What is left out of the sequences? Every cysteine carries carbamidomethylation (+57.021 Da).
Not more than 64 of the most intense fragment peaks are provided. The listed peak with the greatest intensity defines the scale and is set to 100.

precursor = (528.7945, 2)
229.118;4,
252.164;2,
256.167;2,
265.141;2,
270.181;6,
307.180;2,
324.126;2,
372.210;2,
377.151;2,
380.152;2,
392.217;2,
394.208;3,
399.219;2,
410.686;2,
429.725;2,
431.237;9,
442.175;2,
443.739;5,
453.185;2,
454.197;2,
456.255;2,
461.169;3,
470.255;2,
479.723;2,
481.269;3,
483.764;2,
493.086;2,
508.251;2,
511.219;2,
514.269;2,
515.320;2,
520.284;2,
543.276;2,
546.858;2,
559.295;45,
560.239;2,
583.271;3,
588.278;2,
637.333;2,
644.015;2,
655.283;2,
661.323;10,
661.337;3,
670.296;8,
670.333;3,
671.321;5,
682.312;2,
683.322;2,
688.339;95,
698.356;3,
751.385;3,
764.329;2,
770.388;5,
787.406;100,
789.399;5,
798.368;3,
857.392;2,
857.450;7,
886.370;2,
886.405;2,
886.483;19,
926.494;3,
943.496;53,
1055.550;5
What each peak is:
- 431.237: y4
- 559.295: y5
- 688.339: y6
- 787.406: y7
- 394.208: y7^2+
- 886.483: y8
- 443.739: y8^2+
- 943.496: y9
- 270.181: b3
- 670.333: y6-18
- 770.388: y7-17
- 520.284: precursor-17^2+
- 229.118: int VE
- 256.167: int GVV
Peptide: IGVVEQNAAR
How sure: very strong, 99%
Modifications: none
Elemental formula: C44H77N15O15
Theoretical neutral mass: 1055.5724 Da
Mass error: +2.0 ppm
Matched intensity: 73%
Species: Chryseobacterium nematophagum

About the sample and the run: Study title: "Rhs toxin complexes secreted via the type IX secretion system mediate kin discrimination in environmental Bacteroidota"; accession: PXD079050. Biological source: Chryseobacterium nematophagum. Sample conditions: material: culture supernatant (secreted proteins); genotype: wild type; time: overnight culture; extract: TCA precipitation. Enzyme used for proteolysis: trypsin. Instrument used: timsTOF HT.